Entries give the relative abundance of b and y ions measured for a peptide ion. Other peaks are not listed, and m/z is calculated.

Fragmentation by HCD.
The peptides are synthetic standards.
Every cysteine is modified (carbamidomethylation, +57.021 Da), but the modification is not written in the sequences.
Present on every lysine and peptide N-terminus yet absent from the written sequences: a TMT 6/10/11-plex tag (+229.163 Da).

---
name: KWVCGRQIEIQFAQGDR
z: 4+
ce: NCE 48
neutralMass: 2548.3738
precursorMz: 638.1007
MZ: [175.119, 294.218, 347.167, 387.257, 415.915, 436.792, 475.226, 516.807, 539.310, 545.318, 546.263, 587.428, 619.690, 623.368, 693.331, 730.884, 773.507, 808.461, 821.390, 934.474, 1063.517]
i: [100, 21, 13, 11, 7, 9, 5, 4, 16, 6, 11, 14, 2, 10, 9, 3, 3, 9, 4, 3, 3]
assignment: ["y1", "b1++", "y3", "b2++", "b6+++", "b3++", "y4", "b4++", "b9+++", "b5++", "y5", "b1", "b11+++", "b6++", "y6", "y12++", "b2", "b9++", "y7", "y8", "y9"]

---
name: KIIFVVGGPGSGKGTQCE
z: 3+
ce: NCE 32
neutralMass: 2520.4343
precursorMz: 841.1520
MZ: [148.060, 294.218, 308.091, 350.760, 407.302, 436.150, 480.836, 530.370, 548.269, 579.904, 587.428, 608.415, 625.306, 636.926, 653.817, 682.327, 700.512, 713.963, 731.862, 757.479, 813.596, 951.477, 960.665, 964.619, 993.129, 1008.498, 1043.653, 1059.733, 1095.530, 1107.682, 1152.552, 1158.802, 1215.823, 1249.604, 1272.844, 1306.626, 1363.647, 1462.716, 1561.784]
i: [1, 5, 11, 13, 42, 2, 87, 100, 2, 47, 9, 30, 31, 34, 12, 6, 7, 3, 3, 2, 10, 4, 15, 2, 2, 11, 1, 15, 6, 2, 6, 9, 7, 13, 8, 6, 18, 6, 1]
assignment: ["y1", "b1++", "y2", "b2++", "b3++", "y3", "b4++", "b5++", "y8++", "b6++", "b1", "b7++", "y10++", "b8++", "y11++", "y12++", "b2", "b10++", "y13++", "b11++", "b3", "y6", "b4", "b13++", "b14++", "y7", "b15++", "b5", "y8", "b16++", "y9", "b6", "b7", "y10", "b8", "y11", "y12", "y13", "y14"]

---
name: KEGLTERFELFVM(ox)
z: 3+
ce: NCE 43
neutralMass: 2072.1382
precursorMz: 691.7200
MZ: [166.053, 265.122, 294.218, 358.739, 387.250, 443.792, 494.316, 558.837, 587.428, 636.887, 710.422, 716.471, 773.492, 774.943, 831.485, 905.019, 1116.667]
i: [91, 24, 13, 37, 14, 18, 25, 33, 14, 24, 9, 13, 8, 100, 38, 22, 12]
assignment: ["y1", "y2", "b1++", "b2++", "b3++", "b4++", "b5++", "b6++", "b1", "b7++", "b8++", "b2", "b3", "b9++", "b10++", "b11++", "b6"]

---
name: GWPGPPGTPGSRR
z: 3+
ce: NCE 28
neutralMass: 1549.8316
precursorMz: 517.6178
MZ: [175.119, 286.667, 287.192, 337.191, 414.228, 462.754, 473.271, 475.274, 491.265, 539.791, 570.324, 572.326, 627.345, 632.831, 673.374, 688.867, 724.398, 730.395, 827.448, 878.472, 979.520, 981.522]
i: [17, 49, 2, 6, 6, 32, 29, 4, 1, 27, 2, 39, 100, 2, 2, 13, 1, 4, 18, 4, 6, 1]
assignment: ["y1", "y5++", "b1", "y6++", "y8++", "y9++", "b2", "y4", "y10++", "y11++", "b3", "y5", "b4", "y12++", "y6", "b12++", "b5", "y7", "y8", "b7", "b8", "y10"]

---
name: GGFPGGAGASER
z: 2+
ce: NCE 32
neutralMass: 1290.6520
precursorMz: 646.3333
MZ: [175.119, 287.192, 304.162, 344.213, 391.194, 401.196, 462.231, 491.282, 519.252, 588.334, 590.289, 645.356, 702.377, 704.332, 773.414, 801.385, 830.436, 901.473, 948.453, 988.505, 1005.475, 1117.548]
i: [77, 12, 5, 21, 4, 3, 3, 91, 6, 3, 4, 10, 20, 10, 23, 100, 25, 33, 9, 17, 15, 42]
assignment: ["y1", "b1", "y2", "b2", "y3", "y9++", "y4", "b3", "y5", "b4", "y6", "b5", "b6", "y8", "b7", "y9", "b8", "b9", "y10", "b10", "y11", "b11"]